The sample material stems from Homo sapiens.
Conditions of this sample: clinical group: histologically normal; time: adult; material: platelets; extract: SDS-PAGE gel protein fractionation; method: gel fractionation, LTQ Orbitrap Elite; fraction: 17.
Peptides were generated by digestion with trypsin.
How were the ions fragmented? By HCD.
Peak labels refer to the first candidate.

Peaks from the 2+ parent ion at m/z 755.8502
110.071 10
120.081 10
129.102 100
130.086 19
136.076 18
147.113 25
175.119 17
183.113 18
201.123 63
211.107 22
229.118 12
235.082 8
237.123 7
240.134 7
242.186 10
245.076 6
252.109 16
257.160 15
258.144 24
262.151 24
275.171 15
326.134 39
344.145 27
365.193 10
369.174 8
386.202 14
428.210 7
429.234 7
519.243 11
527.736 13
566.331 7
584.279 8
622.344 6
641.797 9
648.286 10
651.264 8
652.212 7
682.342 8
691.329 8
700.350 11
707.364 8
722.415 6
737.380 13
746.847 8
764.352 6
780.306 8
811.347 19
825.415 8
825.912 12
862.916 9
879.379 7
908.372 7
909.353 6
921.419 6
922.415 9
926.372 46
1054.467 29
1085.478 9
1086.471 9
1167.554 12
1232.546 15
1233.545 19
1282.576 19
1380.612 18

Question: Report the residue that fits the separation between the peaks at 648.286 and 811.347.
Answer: Gap: 163.061 | Match: tyrosine (Y) | Residue mass: 163.063

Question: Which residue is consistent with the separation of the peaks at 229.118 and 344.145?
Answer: Taking the difference yields 115.027, in agreement with aspartate (D), residue mass 115.027.

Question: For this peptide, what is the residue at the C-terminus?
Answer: It is lysine (K).

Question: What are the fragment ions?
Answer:
y1 +K	147.113
y2 +Q	275.171
y4 +DQ(+0.98)	519.243
y5 +E	648.286
y6 +Y	811.347
y7 +D	926.372
y8 +K	1054.467
y8^2	527.736
y9 +L	1167.554
y9^2	584.279
y10 +D	1282.576
y10^2	641.797
y11^2 +V	691.329
b2 +EV	229.118
b3 +D	344.145
b6 +LKD	700.350
y1-H2O	129.102
y1-NH3	130.086
y2-H2O	257.160
y2-NH3	258.144
y3-H2O	386.202
y7-NH3	909.353
b2-H2O	211.107
b3-H2O	326.134
b6-H2O	682.342
a2	201.123
precursor-H2O^2	746.847
int. LK	242.186
int. ED	245.076
immonium Y	136.076

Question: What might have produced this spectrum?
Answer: EVDLKDYEDQ(+0.98)QK
Confidence: almost certain

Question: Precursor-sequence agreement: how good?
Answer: Expected m/z 755.8490; deviation +1.6 ppm.

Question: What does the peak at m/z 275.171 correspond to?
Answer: The peak at m/z 275.171 is the ion y2, which here means the last 2 residues (QK), charge 1+.

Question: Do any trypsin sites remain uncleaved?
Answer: 1; cleavage was missed after K5.